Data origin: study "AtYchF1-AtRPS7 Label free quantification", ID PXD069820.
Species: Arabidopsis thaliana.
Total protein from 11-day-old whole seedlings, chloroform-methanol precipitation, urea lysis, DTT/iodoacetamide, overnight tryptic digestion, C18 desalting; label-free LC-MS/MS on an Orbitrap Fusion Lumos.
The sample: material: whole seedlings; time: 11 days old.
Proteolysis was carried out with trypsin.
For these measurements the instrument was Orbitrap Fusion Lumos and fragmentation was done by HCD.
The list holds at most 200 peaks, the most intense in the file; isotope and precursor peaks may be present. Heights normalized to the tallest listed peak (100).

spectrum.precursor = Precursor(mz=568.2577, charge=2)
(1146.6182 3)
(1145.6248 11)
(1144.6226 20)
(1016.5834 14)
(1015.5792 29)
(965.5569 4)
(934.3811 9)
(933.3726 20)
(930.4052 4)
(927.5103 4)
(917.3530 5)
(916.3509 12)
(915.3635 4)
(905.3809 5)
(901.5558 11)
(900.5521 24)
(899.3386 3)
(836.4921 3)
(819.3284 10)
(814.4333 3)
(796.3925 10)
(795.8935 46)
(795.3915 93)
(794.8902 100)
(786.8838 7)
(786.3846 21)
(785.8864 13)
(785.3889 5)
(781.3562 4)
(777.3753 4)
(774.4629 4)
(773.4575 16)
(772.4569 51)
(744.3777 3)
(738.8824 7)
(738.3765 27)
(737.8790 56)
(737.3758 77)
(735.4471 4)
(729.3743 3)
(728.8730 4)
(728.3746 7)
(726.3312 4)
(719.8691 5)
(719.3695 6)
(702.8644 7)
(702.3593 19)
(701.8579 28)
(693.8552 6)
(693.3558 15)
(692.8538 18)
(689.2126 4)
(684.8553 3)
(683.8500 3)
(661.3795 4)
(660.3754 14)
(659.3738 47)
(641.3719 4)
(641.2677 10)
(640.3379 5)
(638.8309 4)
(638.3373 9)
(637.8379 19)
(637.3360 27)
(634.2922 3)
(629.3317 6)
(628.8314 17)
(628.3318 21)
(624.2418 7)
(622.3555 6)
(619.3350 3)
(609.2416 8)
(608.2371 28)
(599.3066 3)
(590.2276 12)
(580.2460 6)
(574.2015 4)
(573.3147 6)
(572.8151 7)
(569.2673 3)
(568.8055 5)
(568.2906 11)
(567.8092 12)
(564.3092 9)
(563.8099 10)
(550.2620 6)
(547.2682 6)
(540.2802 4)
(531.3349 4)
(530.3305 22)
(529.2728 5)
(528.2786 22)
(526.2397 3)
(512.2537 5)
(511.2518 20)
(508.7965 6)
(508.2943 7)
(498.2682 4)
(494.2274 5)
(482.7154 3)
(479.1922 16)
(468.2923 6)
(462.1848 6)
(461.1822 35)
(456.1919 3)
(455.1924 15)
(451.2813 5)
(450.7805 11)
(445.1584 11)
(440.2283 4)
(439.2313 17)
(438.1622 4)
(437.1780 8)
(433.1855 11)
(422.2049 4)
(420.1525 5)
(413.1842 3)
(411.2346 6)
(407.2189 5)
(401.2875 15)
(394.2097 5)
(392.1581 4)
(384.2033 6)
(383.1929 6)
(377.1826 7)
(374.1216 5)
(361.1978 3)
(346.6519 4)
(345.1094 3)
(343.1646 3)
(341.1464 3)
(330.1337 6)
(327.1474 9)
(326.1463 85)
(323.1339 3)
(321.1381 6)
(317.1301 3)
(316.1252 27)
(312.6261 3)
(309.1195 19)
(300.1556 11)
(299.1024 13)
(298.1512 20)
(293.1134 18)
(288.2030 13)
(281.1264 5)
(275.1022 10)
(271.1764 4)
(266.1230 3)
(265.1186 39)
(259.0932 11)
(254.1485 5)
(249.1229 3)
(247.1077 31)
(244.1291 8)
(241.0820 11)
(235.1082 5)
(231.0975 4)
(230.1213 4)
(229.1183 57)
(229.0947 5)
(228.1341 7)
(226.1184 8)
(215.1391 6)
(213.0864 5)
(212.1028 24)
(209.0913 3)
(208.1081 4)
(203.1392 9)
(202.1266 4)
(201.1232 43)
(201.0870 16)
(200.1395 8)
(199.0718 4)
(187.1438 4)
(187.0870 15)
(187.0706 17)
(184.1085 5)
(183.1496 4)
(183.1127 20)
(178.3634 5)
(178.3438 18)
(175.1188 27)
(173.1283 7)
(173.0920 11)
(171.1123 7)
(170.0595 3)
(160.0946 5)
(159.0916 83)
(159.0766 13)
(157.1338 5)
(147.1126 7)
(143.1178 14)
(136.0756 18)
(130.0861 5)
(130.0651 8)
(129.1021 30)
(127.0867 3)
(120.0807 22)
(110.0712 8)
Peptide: EYWEPNNLA
Confidence: confident, 98%
Formula: C52H70N12O17
Calculated monoisotopic mass: 1134.4982 Da
Precursor mass error: +2.3 ppm
Measured neutral mass: 1134.501 Da
Specificity: one end was not made by the enzyme
Stretches of unproven order: E1-Y2, P5-N6, L8-A9
Marked peaks: 203.14 y2 | 528.28 y5 | 293.11 b2 | 479.19 b3 | 608.24 b4 | 819.33 b6 | 933.37 b7 | 300.16 y3-NH3 | 511.25 y5-NH3 | 275.10 b2-H2O | 461.18 b3-H2O | 590.23 b4-H2O | 915.36 b7-H2O | 916.35 b7-NH3 | 265.12 a2 | 905.38 a7 | 323.13 internal-EPN-H2O | 326.15 internal-PNN | 341.15 internal-EPN | 413.18 internal-WEP | 439.23 internal-PNNL | 455.19 internal-EPNN | 136.08 imm. Y | 159.09 imm. W | 160.09 imm. W M+1 | 266.12 a2 M+1 | 327.15 internal-PNN M+1 | 456.19 internal-EPNN M+1 | 462.18 b3-H2O M+1 | 512.25 y5-NH3 M+1 | 609.24 b4 M+1 | 917.35 b7-NH3 M+1 | 934.38 b7 M+1